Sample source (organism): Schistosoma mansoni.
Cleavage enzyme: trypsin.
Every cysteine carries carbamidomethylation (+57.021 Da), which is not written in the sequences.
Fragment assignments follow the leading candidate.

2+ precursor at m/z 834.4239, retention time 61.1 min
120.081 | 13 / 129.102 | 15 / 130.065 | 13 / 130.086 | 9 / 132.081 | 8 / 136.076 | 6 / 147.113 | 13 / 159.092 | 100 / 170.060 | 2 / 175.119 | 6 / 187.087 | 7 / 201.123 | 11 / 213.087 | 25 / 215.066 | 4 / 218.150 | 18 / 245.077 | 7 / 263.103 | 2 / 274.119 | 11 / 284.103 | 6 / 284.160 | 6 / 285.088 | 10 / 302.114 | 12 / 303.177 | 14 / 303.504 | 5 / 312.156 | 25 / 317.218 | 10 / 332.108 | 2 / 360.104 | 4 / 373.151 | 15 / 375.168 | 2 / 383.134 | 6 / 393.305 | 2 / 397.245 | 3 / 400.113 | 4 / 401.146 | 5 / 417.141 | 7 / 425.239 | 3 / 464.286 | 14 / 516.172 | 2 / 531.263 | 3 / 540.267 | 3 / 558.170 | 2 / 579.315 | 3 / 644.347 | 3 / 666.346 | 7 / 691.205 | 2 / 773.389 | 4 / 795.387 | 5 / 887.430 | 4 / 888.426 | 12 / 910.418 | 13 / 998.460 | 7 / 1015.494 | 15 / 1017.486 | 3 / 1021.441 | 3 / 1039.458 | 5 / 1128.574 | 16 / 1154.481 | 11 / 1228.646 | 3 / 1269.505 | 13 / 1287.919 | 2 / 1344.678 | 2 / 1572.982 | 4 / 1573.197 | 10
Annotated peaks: 175.119 (y1 +R), 303.177 (y2 +Q), 531.263 (y4 +NN), 644.347 (y5 +L), 773.389 (y6 +E), 887.430 (y7 +N), 1015.494 (y8 +Q), 1128.574 (y9 +I), 540.267 (b5), 998.460 (y8-NH3), 201.123 (a2)
What it could be: {"DLPDVIQNELNNQR": 0.90}
Modifications: none; Calculated mass: 1666.8275 Da; Precursor mass error: +3.5 ppm; Explained intensity: 15%